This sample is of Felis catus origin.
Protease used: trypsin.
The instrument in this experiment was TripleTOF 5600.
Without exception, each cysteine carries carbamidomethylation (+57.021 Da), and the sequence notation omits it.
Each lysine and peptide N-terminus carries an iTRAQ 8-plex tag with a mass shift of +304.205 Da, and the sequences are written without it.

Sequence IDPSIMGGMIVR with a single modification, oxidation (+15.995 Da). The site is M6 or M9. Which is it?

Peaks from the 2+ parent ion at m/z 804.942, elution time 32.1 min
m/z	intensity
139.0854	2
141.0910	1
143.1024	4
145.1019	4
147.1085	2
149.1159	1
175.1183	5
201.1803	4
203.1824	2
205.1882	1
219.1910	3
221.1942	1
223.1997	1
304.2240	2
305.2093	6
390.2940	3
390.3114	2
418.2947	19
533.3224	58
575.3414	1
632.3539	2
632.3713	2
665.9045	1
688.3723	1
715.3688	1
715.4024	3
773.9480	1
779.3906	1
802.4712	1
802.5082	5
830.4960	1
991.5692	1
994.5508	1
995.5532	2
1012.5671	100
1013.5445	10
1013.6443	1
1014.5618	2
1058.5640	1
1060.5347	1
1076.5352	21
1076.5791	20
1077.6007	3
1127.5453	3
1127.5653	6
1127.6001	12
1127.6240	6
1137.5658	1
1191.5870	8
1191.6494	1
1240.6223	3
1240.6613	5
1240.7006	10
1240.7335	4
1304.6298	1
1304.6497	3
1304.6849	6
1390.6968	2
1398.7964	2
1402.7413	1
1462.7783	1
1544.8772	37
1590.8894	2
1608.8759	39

The site turns out to be M6: IDPSIM[Oxidation]GGMIVR. The ion evidence from y5 at 575.3414 and y6 at 632.3539 matches a modified M6 and not a modification on M9.

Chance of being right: 98%
Ions assigned: 175.1183 y1; 575.3414 y5; 632.3539 y6; 779.3906 y7; 1076.5791 y10; 1191.5870 y11; 418.2947 b1; 533.3224 b2; 830.4960 b5; 1012.5671 y10-CH4SO; 1058.5640 y10-H2O; 390.2940 a1; 1608.8759 prec